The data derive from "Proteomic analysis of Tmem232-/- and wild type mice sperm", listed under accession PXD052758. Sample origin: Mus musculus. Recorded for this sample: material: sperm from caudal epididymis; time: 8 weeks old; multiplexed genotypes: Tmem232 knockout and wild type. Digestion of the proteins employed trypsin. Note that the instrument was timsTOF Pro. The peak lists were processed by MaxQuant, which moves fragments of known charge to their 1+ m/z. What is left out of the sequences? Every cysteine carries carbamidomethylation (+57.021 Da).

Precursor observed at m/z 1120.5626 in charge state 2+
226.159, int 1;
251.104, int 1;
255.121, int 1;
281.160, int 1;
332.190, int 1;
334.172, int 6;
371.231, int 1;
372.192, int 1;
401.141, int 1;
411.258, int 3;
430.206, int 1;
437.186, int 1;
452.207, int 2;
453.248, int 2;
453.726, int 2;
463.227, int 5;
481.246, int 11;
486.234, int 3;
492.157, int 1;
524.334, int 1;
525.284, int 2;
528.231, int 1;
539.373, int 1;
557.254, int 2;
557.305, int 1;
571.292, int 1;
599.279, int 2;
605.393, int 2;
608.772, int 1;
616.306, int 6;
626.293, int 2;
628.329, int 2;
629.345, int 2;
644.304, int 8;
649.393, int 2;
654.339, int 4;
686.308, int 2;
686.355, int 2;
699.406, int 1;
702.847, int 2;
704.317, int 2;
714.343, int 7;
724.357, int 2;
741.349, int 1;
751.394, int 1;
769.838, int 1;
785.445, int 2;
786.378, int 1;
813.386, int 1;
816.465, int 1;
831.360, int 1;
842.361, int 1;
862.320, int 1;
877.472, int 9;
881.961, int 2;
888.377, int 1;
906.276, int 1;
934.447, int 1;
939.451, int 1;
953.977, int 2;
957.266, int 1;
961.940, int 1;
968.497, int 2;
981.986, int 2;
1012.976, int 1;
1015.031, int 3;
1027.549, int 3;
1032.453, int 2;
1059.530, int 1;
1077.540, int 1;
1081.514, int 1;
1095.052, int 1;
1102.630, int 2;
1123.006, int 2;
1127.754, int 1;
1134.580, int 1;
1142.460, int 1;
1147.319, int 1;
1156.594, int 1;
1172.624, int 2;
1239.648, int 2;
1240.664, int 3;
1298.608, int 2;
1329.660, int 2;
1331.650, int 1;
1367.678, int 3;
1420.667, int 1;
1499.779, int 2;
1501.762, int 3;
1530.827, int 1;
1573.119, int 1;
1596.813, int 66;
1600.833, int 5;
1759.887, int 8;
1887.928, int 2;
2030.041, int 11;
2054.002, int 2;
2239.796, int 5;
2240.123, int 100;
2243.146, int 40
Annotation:
334.172 b3
453.248 a4
463.227 b4-H2O
481.246 b4
626.293 b5-H2O
644.304 b5
741.349 b6
785.445 y7
939.451 b16-H2O++
953.977 y16++
1027.549 y9
1239.648 y11
1499.779 y13
1596.813 y14
1759.887 y15
2054.002 y17
2240.123 precursor
Proposed peptide: SVFFYPPYPDEIHGVFAVR
Estimated confidence: 90%
Chemical formula: C110H150N24O27
Calculated mass: 2239.1102 Da
Precursor error: +0.2 ppm
Bonds covered: 8 of 18
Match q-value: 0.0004
Protein's organism: Mus musculus
Residues whose order the peaks leave open: S1-V2, P7-Y8, P9-D10, E11-I12, H13-R19